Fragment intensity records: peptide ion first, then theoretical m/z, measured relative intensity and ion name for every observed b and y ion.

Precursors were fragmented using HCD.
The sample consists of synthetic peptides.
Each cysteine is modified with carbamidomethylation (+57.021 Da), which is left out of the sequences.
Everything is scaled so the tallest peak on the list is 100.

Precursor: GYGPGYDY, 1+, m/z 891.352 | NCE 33
182.081 7 y1
221.092 13 b2
278.114 12 b3
297.108 22 y2
375.166 42 b4
432.188 20 b5
460.171 10 y3
517.193 5 y4
595.251 14 b6
614.246 100 y5
671.267 46 y6

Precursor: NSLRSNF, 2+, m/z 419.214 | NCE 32
166.086 74 y1
202.082 33 b2
280.129 5 y2
315.166 4 b3
471.267 15 b4
523.262 62 y4
558.299 17 b5
636.346 100 y5
672.342 38 b6
723.378 99 y6

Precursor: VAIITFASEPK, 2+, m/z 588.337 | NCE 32
147.113 4 y1
171.113 44 b2
244.166 49 y2
284.197 39 b3
373.208 4 y3
397.281 3 b4
460.240 15 y4
498.329 2 b5
531.277 18 y5
678.346 34 y6
779.393 100 y7
892.477 64 y8
1005.562 26 y9
1076.599 12 y10

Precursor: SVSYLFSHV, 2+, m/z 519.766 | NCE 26
187.108 36 b2
255.145 12 y2
274.140 8 b3
342.177 10 y3
426.716 2 y7(2+)
437.203 1 b4
489.246 18 y4
602.330 24 y5
765.393 15 y6
852.425 100 y7

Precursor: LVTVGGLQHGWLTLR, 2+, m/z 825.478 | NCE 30
175.119 28 y1
213.160 35 b2
288.203 12 y2
314.207 40 b3
389.251 16 y3
502.335 11 y4
590.833 16 y10(2+)
619.344 43 y11(2+)
640.403 3 b7
668.878 35 y12(2+)
688.414 5 y5
719.402 100 y13(2+)
745.436 44 y6
768.936 17 y14(2+)
882.494 74 y7
905.520 13 b9
1010.553 37 y8
1180.659 28 y10
1237.680 83 y11
1261.705 5 b12
1336.748 11 y12
1437.796 27 y13

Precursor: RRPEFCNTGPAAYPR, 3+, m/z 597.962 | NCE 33
157.108 21 b2(2+)
175.119 26 y1
270.156 44 b4(2+)
272.172 30 y2
313.210 10 b2
337.685 41 y6(2+)
343.690 12 b5(2+)
423.706 16 b6(2+)
435.235 24 y3
480.727 33 b7(2+)
506.272 37 y4
531.251 22 b8(2+)
559.762 49 b9(2+)
577.309 38 y5
608.288 10 b10(2+)
643.807 39 b11(2+)
674.362 100 y6
679.325 86 b12(2+)
731.383 96 y7
740.338 11 y13(2+)
760.857 59 b13(2+)
818.388 27 y14(2+)
832.431 33 y8
846.404 5 b6
946.474 19 y9
1106.505 5 y10
1253.573 20 y11
1479.669 10 y13

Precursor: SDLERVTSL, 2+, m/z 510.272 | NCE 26
132.102 42 y1
203.066 53 b2
219.134 93 y2
316.150 14 b3
320.182 13 y3
350.685 2 b6(2+)
401.209 10 b7(2+)
409.243 30 y7(2+)
419.250 2 y4
444.725 8 b8(2+)
445.193 2 b4
575.351 30 y5
601.294 16 b5
700.362 42 b6
704.394 77 y6
801.410 100 b7
817.478 100 y7
888.442 54 b8
932.505 12 y8

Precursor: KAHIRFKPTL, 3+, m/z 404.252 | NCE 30
132.102 24 y1
200.139 3 b2
233.150 11 y2
303.695 1 b5(2+)
330.202 27 y3
337.198 5 b3
377.230 18 b6(2+)
381.237 2 y6(2+)
437.779 4 y7(2+)
441.277 17 b7(2+)
489.803 7 b8(2+)
506.309 42 y8(2+)
540.327 6 b9(2+)
541.827 100 y9(2+)
606.383 3 b5
753.452 37 b6
761.467 5 y6
874.551 8 y7
881.547 6 b7